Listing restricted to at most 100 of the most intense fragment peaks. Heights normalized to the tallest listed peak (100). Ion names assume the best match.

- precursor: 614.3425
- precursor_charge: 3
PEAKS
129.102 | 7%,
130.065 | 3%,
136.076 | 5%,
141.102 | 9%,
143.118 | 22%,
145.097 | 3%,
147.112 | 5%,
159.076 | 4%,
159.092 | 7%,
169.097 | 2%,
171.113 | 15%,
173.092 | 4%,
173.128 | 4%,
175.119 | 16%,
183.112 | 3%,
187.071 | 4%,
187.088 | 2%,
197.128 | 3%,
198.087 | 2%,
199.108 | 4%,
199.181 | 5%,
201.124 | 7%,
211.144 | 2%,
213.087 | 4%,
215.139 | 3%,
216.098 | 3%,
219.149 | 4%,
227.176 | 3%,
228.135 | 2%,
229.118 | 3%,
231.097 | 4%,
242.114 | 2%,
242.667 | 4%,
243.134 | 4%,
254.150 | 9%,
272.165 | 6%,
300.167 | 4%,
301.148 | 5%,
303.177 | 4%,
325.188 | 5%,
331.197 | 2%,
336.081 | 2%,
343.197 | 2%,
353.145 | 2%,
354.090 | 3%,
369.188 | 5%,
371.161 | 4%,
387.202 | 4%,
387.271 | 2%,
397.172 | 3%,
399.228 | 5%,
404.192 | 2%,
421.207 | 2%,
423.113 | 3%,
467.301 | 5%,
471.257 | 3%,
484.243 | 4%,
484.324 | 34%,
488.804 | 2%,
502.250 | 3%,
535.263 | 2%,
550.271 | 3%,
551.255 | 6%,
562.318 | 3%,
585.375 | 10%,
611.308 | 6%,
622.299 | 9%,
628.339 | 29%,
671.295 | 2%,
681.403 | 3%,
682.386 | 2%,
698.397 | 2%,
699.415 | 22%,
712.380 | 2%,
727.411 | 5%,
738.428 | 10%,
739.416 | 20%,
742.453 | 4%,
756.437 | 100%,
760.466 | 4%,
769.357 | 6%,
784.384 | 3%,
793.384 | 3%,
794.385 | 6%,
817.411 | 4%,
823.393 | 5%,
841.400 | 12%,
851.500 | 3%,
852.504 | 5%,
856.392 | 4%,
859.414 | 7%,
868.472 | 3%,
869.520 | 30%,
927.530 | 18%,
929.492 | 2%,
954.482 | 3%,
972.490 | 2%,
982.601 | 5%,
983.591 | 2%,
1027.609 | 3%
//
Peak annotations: 143.118 a2, 145.097 internal-TA-CO, 159.076 internal-SA, 171.113 b2, 173.092 internal-TA, 173.128 internal-VT-CO, 175.119 y1, 183.112 internal-VT-H2O, 198.087 internal-QS-H2O, 199.108 internal-TP, 199.181 internal-LI-CO, 201.124 internal-VT, 211.144 internal-PL, 213.087 internal-TE-H2O, 215.139 internal-EL-CO, 216.098 internal-QS, 227.176 internal-LI, 231.097 internal-TE, 242.667 y4(2+), 243.134 internal-EL, 254.150 b3-H2O, 272.165 b3, 325.188 b4-H2O, 343.197 b4, 387.271 y3, 467.301 y4-NH3, 471.257 b5, 484.324 y4, 585.375 y5, 611.308 b7-H2O, 681.403 y6-H2O, 682.386 y6-NH3, 699.415 y6, 738.428 y7-H2O, 739.416 y7-NH3, 756.437 y7, 841.400 b9-H2O, 851.500 y8-H2O, 852.504 y8-NH3, 859.414 b9, 869.520 y8, 954.482 b10-H2O, 972.490 b10, 982.601 y9
First choice: AVTAQSATELIGNTPLVR - very high, 99%
PTMs: none
Elemental formula: C79H137N23O27
Theoretical neutral mass: 1840.0054 Da
Mass error: +0.1 ppm
Cleavages seen: 12 of 17
Cleavage: one end was not made by the enzyme
Order not shown by the fragments: A1-V2, S6-E9, L16-V17

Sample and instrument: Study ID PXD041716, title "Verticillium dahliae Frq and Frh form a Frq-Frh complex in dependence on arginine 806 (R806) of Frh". The sample is from Verticillium dahliae JR2. Experimental condition: strain: JR2; material: mycelium; medium: simulated xylem medium; time: 2 days; extract: GFP pull-down eluate. Peptides were generated by digestion with trypsin. Note that the instrument was Q Exactive HF. Peaks come from MaxQuant's processed lists, in which most multiply charged fragments are given as 1+.